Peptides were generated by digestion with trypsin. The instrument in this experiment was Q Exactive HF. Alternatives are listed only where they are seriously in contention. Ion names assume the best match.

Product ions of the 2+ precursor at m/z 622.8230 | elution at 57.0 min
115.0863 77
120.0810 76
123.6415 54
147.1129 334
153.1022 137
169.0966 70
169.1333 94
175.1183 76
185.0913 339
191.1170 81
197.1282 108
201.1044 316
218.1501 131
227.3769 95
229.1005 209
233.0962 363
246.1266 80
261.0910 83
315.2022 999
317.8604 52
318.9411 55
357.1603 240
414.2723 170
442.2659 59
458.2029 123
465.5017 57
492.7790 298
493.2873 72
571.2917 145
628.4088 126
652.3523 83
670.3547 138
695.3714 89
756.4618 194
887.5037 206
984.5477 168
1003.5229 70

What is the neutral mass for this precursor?
The value is 1243.631 Da, the product of (m/z − 1.00728) and 2.

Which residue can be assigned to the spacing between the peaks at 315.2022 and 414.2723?
With a residue mass of 99.0684, valine (V) matches the gap of 99.0701.

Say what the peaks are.
* 315.2022 = y3+
* 233.0962 = a2+
* 147.1129 = y1+
* 201.1044 = int MP-CO
* 492.7790 = y9++
* 357.1603 = int PMQ
* 229.1005 = int MP
* 887.5037 = y8+
* 756.4618 = y7+
* 414.2723 = y4+
* 984.5477 = y9+
* 571.2917 = int PMQTL
* 218.1501 = y2+
* 628.4088 = y6+
* 197.1282 = int VP
* 169.1333 = int VP-CO
* 261.0910 = b2+
* 169.0966 = int PA
* 442.2659 = int QTLV

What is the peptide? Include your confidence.
EMPMQTLVPAK (0.99)

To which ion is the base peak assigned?
m/z 315.2022 represents y3+, namely the last 3 residues (PAK), charge 1+.